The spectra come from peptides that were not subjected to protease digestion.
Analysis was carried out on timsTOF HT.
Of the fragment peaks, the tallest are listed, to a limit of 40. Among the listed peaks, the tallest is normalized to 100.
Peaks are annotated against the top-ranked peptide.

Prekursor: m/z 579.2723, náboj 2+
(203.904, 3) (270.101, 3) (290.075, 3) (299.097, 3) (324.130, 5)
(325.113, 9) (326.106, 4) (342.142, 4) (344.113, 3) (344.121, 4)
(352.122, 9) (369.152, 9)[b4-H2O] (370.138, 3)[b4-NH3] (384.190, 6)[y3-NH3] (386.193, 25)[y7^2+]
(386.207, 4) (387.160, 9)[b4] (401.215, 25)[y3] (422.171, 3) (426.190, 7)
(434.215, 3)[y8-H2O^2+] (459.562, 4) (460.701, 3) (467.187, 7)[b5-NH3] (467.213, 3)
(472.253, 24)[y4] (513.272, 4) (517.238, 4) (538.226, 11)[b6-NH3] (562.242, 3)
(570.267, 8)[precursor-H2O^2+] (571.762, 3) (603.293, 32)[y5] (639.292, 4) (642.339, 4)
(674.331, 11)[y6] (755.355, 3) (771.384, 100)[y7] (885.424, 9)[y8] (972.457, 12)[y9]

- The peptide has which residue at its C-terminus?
  Glutamate (E).

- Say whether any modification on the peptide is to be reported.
  None.

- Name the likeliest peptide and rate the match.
  ANSNPAMAPRE
Estimated confidence: high
Runners-up: none